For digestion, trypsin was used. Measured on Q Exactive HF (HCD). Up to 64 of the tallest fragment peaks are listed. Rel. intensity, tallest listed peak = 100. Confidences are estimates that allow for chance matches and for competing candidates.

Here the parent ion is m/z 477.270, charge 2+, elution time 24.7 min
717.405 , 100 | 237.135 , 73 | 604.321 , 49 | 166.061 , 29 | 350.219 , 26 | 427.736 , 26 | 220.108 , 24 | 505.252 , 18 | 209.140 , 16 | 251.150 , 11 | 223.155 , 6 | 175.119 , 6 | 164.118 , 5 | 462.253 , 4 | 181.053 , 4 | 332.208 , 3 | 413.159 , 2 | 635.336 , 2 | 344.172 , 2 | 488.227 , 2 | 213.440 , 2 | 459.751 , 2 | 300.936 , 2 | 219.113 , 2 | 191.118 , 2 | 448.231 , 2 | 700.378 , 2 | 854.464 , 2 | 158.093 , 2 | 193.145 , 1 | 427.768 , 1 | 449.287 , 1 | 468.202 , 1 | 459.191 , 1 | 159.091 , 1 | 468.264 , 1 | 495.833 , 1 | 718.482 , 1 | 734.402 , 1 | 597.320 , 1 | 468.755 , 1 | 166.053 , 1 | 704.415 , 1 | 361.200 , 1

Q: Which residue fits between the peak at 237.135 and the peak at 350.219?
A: The distance between the peaks is 113.084, which fits the residue mass of leucine or isoleucine (L/I), 113.084.

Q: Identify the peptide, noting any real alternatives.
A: VHLVGSWR
Estimated probability: 99%

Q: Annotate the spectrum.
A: y1-NH3 158.093; W immonium 159.091; y1 175.119; a2 209.140; HL-CO internal 223.155; b2 237.135; HL internal 251.150; b3-H2O 332.208; y2-NH3 344.172; b3 350.219; y2 361.200; y7++ 427.736; y3 448.231; b4 449.287; precursor-H2O++ 468.264; precursor-NH3++ 468.755; y4-NH3 488.227; y4 505.252; y5 604.321; y6-NH3 700.378; y6 717.405; y7 854.464